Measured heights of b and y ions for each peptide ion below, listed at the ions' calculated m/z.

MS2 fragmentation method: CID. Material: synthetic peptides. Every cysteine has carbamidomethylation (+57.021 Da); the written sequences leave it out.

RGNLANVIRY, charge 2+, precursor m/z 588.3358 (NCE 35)
182.08;5.0 y1
256.65;10.0 b5^2+
313.67;1.0 b6^2+
328.17;2.0 b3
338.18;1.0 y2
363.21;3.0 b7^2+
368.21;2.0 y6^2+
441.26;16.0 b4
451.27;2.0 y3
497.80;100.0 b9^2+
512.29;4.0 b5
550.33;4.0 y4
626.34;12.0 b6
664.38;3.0 y5
725.41;20.0 b7
735.41;7.0 y6
838.49;21.0 b8
848.50;3.0 y7
962.54;3.0 y8
994.59;14.0 b9
1019.56;9.0 y9

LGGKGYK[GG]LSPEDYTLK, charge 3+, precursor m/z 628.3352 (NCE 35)
228.13;2.0 b3
260.20;2.0 y2
356.23;12.0 b4
361.24;1.0 y3
409.73;12.0 b7^2+
413.25;2.0 b5
433.22;42.0 y7^2+
466.27;25.0 b8^2+
476.73;18.0 y8^2+
509.79;95.0 b9^2+
524.31;8.0 y4
558.31;6.0 b10^2+
576.31;20.0 b6
622.84;14.0 b11^2+
639.33;5.0 y5
654.35;6.0 y10^2+
680.35;4.0 b12^2+
761.88;7.0 b13^2+
764.39;6.0 y12^2+
768.38;7.0 y6
812.40;5.0 b14^2+
818.45;21.0 b7
828.44;6.0 y13^2+
856.95;9.0 y14^2+
865.43;100.0 y7
868.95;6.0 b15^2+
885.46;20.0 y15^2+
931.54;9.0 b8
952.46;32.0 y8
1018.57;10.0 b9
1065.55;7.0 y9